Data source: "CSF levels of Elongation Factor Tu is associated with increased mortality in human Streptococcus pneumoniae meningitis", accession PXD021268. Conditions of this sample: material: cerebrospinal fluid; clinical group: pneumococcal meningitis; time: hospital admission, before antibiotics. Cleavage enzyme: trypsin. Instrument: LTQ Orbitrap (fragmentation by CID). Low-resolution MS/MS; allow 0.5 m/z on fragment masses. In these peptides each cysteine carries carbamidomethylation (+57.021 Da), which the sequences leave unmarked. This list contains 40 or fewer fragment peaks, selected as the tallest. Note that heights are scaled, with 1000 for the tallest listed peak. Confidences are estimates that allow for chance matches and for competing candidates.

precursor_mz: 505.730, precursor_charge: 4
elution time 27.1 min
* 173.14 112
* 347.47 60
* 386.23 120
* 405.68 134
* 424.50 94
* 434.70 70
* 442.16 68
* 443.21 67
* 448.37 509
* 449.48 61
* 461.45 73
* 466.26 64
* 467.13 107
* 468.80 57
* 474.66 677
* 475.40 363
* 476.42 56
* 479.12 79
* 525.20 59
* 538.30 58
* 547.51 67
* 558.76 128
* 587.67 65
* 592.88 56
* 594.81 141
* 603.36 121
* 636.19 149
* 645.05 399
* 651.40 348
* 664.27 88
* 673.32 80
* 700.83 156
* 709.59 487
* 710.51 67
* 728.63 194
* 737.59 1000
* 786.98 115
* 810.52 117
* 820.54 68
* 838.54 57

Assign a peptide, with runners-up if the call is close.
KDTEEEDFHVDQVTTVK
Confidence in the match: 0.99

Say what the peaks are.
173.14 b3^2; 347.47 y3; 424.50 b7^2 or y11-H2O^3; 448.37 y4; 449.48 y4 M+1; 547.51 y5; 558.76 b14^3; 603.36 b5; 636.19 y11-H2O^2; 645.05 y11^2; 664.27 b11-H2O^2; 673.32 b11^2; 709.59 y12^2; 728.63 b12-H2O^2; 737.59 b12^2; 786.98 b13^2; 838.54 y14^2

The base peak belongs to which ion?
m/z 737.59, ion b12^2, the first 12 residues (KDTEEEDFHVDQ), charge 2+.

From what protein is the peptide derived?
Alpha-1-antitrypsin (SERPINA1, P01009), residues 225 to 241.